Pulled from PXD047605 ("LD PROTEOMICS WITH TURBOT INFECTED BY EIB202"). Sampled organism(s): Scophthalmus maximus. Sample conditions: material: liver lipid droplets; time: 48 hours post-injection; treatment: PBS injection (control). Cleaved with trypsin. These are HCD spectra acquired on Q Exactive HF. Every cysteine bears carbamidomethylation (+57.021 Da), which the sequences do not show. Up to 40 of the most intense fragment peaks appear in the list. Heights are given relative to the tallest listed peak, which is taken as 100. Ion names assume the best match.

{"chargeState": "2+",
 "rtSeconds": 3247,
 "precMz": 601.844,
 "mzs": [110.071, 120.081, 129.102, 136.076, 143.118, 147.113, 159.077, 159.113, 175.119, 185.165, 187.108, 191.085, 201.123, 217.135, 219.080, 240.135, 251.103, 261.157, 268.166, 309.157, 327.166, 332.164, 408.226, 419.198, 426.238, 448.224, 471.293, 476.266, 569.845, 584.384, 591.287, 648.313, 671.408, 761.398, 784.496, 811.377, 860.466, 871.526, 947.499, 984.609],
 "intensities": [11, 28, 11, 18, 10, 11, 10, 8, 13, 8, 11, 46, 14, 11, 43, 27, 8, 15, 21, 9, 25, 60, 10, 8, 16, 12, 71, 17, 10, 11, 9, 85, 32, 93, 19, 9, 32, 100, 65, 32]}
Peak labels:
  129.102 y1-H2O+
  147.113 y1+
  187.108 y2-NH3+
  191.085 a2+
  201.123 internal-IS
  219.080 b2+
  261.157 y3+
  268.166 b3-CH4SO+
  332.164 b3+
  419.198 b4+
  471.293 y5+
  569.845 p-CH4SO++
  671.408 y7+
  784.496 y8+
  871.526 y9+
  984.609 y10+
Possible peptides:
- M[Oxidation]AISLSLPLGGK	0.99
Formula: C53H95N13O16S | Calculated monoisotopic mass: 1201.6740 Da | Share of listed intensity explained: 48% | Neutral mass: 1201.673 Da | Residues whose order the peaks leave open: M1-A2, S6-L7, P8-L9
Another precursor seems to contribute: ASVSVLGDLMGR (2+, m/z 602.82): b2+ 159.077, y1+ 175.119, y4+ 476.266, y6+ 648.313, y7+ 761.398, y8+ 860.466, y9+ 947.499